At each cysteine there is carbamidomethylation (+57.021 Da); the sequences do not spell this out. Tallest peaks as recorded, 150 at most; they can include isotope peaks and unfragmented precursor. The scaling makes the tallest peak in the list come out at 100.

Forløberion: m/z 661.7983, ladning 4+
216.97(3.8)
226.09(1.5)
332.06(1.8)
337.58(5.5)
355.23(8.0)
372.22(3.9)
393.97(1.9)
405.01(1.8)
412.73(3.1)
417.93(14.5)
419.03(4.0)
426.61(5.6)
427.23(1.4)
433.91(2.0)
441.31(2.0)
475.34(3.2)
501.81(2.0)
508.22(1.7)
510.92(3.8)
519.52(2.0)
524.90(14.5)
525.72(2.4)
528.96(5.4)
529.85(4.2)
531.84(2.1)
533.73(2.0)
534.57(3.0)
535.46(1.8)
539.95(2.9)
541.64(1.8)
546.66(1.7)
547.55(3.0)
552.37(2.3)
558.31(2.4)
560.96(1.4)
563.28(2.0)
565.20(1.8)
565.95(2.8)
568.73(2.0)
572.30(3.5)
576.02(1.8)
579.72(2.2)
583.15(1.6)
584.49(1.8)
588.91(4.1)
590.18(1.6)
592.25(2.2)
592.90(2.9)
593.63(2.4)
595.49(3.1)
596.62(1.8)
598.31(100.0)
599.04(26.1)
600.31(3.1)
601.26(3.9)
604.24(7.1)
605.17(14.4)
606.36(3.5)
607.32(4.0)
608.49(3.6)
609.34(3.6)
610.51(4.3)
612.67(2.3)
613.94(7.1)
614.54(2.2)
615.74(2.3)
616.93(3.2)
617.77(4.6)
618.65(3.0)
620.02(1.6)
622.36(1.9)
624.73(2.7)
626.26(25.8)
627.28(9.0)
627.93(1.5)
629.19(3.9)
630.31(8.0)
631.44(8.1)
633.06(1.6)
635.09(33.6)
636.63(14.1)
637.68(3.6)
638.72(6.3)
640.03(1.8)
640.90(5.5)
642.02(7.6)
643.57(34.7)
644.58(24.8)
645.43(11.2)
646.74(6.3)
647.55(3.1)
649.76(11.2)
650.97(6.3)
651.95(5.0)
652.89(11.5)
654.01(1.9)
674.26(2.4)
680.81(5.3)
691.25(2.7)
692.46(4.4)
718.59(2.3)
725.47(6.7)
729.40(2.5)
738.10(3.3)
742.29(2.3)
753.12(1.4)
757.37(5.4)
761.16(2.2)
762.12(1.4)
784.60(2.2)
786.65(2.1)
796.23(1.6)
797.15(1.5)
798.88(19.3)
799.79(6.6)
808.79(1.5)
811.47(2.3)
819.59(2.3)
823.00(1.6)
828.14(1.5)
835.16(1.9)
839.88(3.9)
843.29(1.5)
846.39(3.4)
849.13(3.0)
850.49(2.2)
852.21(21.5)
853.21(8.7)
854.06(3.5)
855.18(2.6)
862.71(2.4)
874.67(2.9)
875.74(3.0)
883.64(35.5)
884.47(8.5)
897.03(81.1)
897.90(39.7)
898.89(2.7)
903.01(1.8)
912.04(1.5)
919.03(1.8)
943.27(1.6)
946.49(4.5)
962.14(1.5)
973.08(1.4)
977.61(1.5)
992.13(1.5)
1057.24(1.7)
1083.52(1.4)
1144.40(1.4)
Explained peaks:
  798.88 y14 2+
  897.03 y16 2+ +PV
  605.17 b5
  692.46 b6 +S
  852.21 b7 +C
  524.90 b9 2+ +PV
  598.31 b10 2+ or y16 3+
  606.36 b5 isotope
  853.21 b7 isotope
Likeliest peptide: RVYGESCPVFCPSHYSPVCGASK
Reliability: fairly high
Runners-up: none in contention
Modifications: only the fixed ones; Elemental formula: C114H170N32O35S3; Calculated mass: 2643.1668 Da; Mass error: -1.0 ppm; Cleavages seen: 4 of 22; Measured neutral mass: 2643.164 Da; Residues the ladder does not order: R1-E5, P8-V9, F10-K23

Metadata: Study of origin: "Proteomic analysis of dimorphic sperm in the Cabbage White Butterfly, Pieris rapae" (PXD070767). In terms of species, the sample is from Pieris rapae rapae. Sample details: health: wild-caught adult male. The protease used was trypsin. Spectra from Orbitrap Fusion Lumos, fragmentation method CID. The fragment scans are low resolution (about ±0.5 m/z).